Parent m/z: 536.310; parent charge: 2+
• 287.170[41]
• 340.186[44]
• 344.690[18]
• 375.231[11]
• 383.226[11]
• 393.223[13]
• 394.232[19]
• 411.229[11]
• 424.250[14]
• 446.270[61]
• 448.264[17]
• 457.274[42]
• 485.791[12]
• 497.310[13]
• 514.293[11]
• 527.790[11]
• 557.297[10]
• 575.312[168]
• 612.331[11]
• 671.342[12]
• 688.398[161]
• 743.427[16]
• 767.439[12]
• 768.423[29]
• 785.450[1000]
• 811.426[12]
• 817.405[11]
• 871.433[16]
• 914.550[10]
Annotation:
375.231,y3 +SIR
446.270,y4 +A
575.312,y5 +E
688.398,y6 +I
785.450,y7 +P
393.223,y7++
457.274,y8++ +K
485.791,y9++ +G
287.170,b3 +TGK
497.310,b5 +PI
557.297,y5-H2O
767.439,y7-H2O
768.423,y7-NH3
448.264,y8-H2O++
340.186,b7-H2O++
527.790,prec-NH3++
Possible sequences:
1) TGKPIEASIR, probability 99%
PTMs: none
Chemical formula: C46H82N14O15
Matched intensity: 90%
Bonds covered: 7 of 9
Species: Homo sapiens
Observed mass: 1070.605 Da
Stretches of unproven order: S8-R10

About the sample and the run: The sample comes from Homo sapiens. Sample conditions: material: esophagogastric junction tissue. The proteins had been digested by trypsin. The peptides were measured on autoflex.